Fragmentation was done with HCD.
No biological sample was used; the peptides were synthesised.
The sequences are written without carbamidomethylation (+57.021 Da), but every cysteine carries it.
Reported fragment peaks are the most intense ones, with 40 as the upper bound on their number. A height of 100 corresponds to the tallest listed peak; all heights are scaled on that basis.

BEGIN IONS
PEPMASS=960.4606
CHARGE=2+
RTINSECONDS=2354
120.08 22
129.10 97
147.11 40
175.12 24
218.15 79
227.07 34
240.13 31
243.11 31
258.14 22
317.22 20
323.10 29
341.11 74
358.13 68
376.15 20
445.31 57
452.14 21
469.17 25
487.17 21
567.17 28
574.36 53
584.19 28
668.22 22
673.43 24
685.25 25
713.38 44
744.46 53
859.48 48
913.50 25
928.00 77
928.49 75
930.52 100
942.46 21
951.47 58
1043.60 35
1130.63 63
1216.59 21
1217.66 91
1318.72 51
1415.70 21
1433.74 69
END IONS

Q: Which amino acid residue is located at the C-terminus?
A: That is lysine (K).

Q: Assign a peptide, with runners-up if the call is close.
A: EDNQDTSSLADAVEKVAK
Est. probability: 0.99

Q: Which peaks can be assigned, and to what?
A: 129.10 is y1-H2O | 147.11 is y1 | 218.15 is y2 | 227.07 is b2-H2O | 240.13 is internal EK-H2O | 243.11 is internal NQ | 258.14 is internal EK | 317.22 is y3 | 341.11 is b3-H2O | 358.13 is internal DNQ | 445.31 is y4 | 469.17 is b4-H2O | 487.17 is b4 | 574.36 is y5 | 584.19 is b5-H2O | 673.43 is y6 | 685.25 is b6-H2O | 744.46 is y7 | 859.48 is y8 | 913.50 is y9-NH3 | 930.52 is y9 | 951.47 is prec-H2O 2+ | 1043.60 is y10 | 1130.63 is y11 | 1217.66 is y12 | 1318.72 is y13 | 1433.74 is y14

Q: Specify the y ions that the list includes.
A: y1, y2, y3, y4, y5, y6, y7, y8, y9, y10, y11, y12, y13 and y14.

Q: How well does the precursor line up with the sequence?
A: The deviation from the calculated m/z of 960.4633 is -2.8 ppm.

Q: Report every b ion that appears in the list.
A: b4.